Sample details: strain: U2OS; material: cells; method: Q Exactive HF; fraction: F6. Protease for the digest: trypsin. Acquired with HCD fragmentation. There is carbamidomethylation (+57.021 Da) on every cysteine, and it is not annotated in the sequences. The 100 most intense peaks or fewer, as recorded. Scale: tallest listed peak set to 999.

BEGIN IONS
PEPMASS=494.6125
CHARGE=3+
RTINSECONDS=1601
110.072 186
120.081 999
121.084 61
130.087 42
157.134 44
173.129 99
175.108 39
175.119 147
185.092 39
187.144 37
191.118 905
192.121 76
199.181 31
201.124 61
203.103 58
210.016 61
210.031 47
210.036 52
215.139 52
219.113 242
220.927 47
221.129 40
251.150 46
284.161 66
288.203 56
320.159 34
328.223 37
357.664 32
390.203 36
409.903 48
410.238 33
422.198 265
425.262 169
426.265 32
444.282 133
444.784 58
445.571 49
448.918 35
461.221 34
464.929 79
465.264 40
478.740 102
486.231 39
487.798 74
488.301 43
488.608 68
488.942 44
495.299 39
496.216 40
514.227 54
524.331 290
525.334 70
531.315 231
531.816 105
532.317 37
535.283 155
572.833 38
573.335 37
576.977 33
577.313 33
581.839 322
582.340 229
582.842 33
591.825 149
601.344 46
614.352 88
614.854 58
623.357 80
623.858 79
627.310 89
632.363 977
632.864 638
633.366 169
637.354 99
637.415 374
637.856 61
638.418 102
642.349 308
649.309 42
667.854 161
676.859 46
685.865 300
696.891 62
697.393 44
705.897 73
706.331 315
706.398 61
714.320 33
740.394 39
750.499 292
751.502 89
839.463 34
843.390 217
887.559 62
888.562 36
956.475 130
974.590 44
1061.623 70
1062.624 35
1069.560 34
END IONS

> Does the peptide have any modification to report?
No, nothing to report.

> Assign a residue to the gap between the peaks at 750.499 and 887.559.
The spacing of 137.060 matches histidine (H), whose residue mass is 137.059.

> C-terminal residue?
Arginine (R)

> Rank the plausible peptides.
AFTTSSHLIVHIR [0.99]

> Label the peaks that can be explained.
110.072 immonium H | 120.081 immonium F | 121.084 immonium F M+1 | 175.108 internal-TT-CO | 175.119 y1 | 185.092 internal-TT-H2O | 191.118 a2 | 192.121 a2 M+1 | 203.103 internal-TT | 219.113 b2 | 251.150 internal-HL | 288.203 y2 | 320.159 b3 | 357.664 b7-H2O++ | 425.262 y3 | 426.265 y3 M+1 | 444.282 y7++ | 444.784 y7++ M+1 | 487.798 y8++ | 488.301 y8++ M+1 | 488.608 precursor-H2O+++ | 488.942 precursor-H2O+++ M+1 | 524.331 y4 | 525.334 y4 M+1 | 531.315 y9++ | 531.816 y9++ M+1 | 532.317 y9++ M+2 | 572.833 y10-H2O++ | 573.335 y10-H2O++ M+1 | 581.839 y10++ | 582.340 y10++ M+1 | 582.842 y10++ M+2 | 623.357 y11-H2O++ | 623.858 y11-H2O++ M+1 | 632.363 y11++ | 632.864 y11++ M+1 | 633.366 y11++ M+2 | 637.415 y5 | 638.418 y5 M+1 | 696.891 y12-H2O++ | 697.393 y12-H2O++ M+1 | 705.897 y12++ | 706.398 y12++ M+1 | 714.320 b7-H2O | 750.499 y6 | 751.502 y6 M+1 | 887.559 y7 | 888.562 y7 M+1 | 974.590 y8 | 1061.623 y9 | 1062.624 y9 M+1

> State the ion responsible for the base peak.
m/z: 120.081 | Ion: immonium F | Description: the immonium ion of phenylalanine